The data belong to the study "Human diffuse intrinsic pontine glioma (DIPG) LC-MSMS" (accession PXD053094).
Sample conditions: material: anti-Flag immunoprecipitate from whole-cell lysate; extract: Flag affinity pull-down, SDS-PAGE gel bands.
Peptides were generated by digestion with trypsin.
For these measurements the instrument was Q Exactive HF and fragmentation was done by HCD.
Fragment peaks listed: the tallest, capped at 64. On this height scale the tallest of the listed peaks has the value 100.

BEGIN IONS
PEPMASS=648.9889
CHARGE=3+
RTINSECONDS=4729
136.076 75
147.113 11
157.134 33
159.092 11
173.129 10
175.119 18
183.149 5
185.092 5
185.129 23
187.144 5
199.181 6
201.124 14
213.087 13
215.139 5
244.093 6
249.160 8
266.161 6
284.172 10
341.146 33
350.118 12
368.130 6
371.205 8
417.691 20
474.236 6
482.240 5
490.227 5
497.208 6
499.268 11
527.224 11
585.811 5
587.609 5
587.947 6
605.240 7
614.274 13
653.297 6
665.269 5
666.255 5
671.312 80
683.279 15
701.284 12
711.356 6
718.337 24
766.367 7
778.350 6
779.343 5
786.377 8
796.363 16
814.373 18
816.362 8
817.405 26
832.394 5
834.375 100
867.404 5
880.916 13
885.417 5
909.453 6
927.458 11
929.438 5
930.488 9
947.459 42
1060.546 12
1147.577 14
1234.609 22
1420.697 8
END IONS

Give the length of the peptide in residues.
It contains 17 residues.

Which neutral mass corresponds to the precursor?
1943.945 Da [(m/z − 1.00728) × 3].

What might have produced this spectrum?
IAPDQWSSLLYGDQSHK (secure)

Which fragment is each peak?
147.11 = y_1 | 284.17 = y_2 | 371.21 = y_3 | 499.27 = y_4 | 671.31 = y_6 | 834.38 = y_7 | 417.69 = y_7++ | 947.46 = y_8 | 474.24 = y_8++ | 1060.55 = y_9 | 1147.58 = y_10 | 1234.61 = y_11 | 1420.70 = y_12 | 832.39 = y_14++ | 880.92 = y_15++ | 185.13 = b_2 | 711.36 = b_6 | 885.42 = b_8 | 266.16 = y_2-H2O | 482.24 = y_4-NH3 | 653.30 = y_6-H2O | 816.36 = y_7-H2O | 929.44 = y_8-H2O | 766.37 = y_13-NH3++ | 867.40 = b_8-H2O | 157.13 = a_2 | 173.13 = int SL-CO | 185.09 = int PD-CO | 201.12 = int SL | 213.09 = int PD | 244.09 = int DQ | 341.15 = int PDQ | 527.22 = int PDQW | 136.08 = imm Y | 159.09 = imm W